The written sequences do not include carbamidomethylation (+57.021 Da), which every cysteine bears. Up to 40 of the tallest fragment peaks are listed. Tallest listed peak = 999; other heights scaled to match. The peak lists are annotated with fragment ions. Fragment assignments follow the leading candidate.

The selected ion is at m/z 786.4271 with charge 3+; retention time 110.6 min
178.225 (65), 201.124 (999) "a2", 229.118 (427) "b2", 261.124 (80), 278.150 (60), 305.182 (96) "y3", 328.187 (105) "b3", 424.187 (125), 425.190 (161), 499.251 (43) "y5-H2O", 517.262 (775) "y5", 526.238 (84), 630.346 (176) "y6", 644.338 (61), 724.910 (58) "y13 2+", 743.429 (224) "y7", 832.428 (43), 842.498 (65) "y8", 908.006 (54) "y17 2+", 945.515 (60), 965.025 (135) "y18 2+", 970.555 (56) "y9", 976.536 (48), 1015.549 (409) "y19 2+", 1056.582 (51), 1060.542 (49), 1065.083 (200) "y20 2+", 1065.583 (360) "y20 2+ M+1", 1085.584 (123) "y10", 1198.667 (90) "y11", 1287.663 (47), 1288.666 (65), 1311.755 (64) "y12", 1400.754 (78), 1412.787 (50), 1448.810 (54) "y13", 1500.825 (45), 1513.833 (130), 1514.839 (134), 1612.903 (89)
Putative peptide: DIVTNN[-17.0265]GVIHLIDQVLIPDSAK
Confidence: moderate
Other candidates: DIVTN[-17.0265]NGVIHLIDQVLIPDSAK (very weak)
The peaks do not settle the modification site.

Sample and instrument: The sample analysed here came from Homo sapiens. Proteolysis was carried out with trypsin. Recorded with HCD fragmentation (instrument: Orbitrap Fusion Lumos).